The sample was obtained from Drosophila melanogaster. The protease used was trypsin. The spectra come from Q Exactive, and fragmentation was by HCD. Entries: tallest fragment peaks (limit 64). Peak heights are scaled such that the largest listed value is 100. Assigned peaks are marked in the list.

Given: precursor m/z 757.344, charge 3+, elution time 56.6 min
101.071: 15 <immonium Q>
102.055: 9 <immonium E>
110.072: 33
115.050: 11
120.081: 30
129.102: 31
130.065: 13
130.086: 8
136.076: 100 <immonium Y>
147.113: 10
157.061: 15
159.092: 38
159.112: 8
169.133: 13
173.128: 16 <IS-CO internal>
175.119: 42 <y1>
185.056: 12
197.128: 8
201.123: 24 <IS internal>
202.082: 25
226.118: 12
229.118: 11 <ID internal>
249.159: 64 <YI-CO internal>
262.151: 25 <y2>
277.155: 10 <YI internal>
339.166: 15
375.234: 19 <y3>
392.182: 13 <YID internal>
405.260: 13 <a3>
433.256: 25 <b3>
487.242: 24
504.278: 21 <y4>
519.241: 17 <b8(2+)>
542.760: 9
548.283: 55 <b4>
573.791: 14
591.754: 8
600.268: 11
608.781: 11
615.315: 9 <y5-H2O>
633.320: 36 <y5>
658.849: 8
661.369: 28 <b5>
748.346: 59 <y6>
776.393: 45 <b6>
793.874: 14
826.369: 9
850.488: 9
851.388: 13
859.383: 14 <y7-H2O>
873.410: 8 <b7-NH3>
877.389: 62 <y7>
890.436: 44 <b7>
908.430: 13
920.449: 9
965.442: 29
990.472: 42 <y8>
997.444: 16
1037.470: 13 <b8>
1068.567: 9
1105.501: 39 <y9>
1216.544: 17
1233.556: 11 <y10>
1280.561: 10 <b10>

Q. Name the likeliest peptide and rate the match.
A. RYIDLDNM(+15.99)QDLEDEEISR (confident, 99%)